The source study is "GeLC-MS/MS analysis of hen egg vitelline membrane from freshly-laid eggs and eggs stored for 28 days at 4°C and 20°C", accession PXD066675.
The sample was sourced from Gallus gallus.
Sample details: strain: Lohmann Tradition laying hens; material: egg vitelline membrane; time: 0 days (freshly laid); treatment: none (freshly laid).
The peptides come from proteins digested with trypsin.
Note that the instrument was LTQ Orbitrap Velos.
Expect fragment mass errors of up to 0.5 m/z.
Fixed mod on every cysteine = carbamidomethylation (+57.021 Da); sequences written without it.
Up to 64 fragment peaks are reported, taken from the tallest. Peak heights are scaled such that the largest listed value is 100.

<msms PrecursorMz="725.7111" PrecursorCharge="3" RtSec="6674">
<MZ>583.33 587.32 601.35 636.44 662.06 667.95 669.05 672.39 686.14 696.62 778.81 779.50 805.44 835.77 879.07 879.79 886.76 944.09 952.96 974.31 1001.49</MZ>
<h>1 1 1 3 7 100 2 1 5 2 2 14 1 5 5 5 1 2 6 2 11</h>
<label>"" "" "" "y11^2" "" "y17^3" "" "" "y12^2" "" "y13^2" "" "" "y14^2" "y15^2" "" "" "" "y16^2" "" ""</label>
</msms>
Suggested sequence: SSPFSIWVNGERIDALLDR
Match probability: 99%
Mods: none; Chemical formula: C97H151N27O30; Precursor error: -0.3 ppm; Bonds covered: 7 of 18; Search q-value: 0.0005; Order not shown by the fragments: N9-R19